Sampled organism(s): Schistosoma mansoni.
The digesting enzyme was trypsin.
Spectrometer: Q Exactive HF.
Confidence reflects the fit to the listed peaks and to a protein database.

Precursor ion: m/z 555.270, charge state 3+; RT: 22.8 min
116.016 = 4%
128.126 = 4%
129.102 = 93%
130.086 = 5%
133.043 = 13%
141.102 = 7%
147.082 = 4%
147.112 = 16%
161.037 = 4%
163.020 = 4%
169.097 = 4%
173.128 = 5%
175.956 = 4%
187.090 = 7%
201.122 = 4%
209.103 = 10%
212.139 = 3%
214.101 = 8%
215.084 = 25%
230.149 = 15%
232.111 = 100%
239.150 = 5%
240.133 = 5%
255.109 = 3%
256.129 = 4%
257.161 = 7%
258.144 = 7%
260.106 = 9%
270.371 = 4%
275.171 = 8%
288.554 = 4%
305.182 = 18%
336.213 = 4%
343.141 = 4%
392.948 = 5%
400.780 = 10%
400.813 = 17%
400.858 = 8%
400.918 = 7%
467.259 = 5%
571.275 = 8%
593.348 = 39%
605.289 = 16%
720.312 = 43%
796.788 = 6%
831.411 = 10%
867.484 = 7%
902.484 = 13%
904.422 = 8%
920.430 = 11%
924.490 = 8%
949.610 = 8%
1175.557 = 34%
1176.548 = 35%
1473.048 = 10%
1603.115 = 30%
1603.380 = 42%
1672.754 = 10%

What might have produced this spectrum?
C(cam)VTKPGTSLDNSEQK 0.99

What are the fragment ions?
129.102,y1-H2O
130.086,y1-NH3
133.043,a1
147.112,y1
232.111,a2
256.129,PGT internal
257.161,y2-H2O
258.144,y2-NH3
260.106,b2
275.171,y2
343.141,b3-H2O
571.275,PGTSLD internal
605.289,y5
720.312,y6
831.411,b8
920.430,y8
1175.557,y11

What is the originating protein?
Mitochondrial import inner membrane translocase subunit (G4VKK3), residues 46 to 60.

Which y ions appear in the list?
y1, y2, y5, y6, y8 and y11.

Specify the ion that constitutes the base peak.
m/z 232.111 = a2; the first 2 residues (CV), charge 1+, minus CO.